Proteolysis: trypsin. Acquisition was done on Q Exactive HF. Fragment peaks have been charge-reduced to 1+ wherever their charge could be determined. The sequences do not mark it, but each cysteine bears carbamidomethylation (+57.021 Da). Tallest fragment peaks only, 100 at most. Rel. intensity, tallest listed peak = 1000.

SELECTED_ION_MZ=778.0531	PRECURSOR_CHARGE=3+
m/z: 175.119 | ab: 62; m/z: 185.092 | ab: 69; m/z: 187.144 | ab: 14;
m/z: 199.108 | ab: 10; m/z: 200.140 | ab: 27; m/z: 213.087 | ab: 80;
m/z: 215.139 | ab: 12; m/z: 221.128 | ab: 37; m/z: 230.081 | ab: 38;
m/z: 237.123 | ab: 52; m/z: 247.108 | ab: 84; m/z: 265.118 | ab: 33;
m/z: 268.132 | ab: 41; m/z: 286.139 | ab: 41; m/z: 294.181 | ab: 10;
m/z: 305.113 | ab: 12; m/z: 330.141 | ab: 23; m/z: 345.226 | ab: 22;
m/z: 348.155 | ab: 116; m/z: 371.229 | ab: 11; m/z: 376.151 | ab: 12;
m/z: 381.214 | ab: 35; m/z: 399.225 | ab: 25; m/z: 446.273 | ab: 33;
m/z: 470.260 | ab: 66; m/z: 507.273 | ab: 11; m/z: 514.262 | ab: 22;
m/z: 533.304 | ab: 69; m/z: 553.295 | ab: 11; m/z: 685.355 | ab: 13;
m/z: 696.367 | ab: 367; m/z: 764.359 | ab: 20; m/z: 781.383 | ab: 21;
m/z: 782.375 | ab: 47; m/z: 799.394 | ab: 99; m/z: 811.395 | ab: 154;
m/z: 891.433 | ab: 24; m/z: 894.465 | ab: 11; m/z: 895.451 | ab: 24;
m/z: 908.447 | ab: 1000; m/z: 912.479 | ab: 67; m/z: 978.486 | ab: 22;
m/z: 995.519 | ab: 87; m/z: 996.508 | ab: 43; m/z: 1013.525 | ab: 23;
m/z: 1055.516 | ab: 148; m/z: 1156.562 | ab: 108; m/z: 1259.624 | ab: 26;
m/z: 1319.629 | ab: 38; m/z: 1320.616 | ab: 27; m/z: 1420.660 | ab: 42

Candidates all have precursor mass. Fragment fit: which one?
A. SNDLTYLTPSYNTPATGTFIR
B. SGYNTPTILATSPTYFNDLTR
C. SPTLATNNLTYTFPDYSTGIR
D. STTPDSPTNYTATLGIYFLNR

C fits best. Matched b and y ion counts: 2 for A, 1 for B, 18 for C and 1 for D.

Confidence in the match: 0.99
What each peak is:
y1 175.119
b2 185.092
int(TL-CO) 187.144
int(PT) 199.108
int(PD) 213.087
int(TL) 215.139
int(TY-CO) 237.123
int(TY-H2O) 247.108
int(TY) 265.118
b3-H2O 268.132
b3 286.139
int(TNN) 330.141
y3 345.226
a4 371.229
int(PDY) 376.151
b4-H2O 381.214
b4 399.225
y4 446.273
b5 470.260
y5 533.304
b6-H2O 553.295
b7 685.355
y6 696.367
b8-H2O 781.383
b8-NH3 782.375
b8 799.394
y7 811.395
b9-H2O 894.465
b9-NH3 895.451
y8 908.447
b9 912.479
b10-H2O 995.519
b10-NH3 996.508
b10 1013.525
y9 1055.516
y10 1156.562
b12-H2O 1259.624
y11 1319.629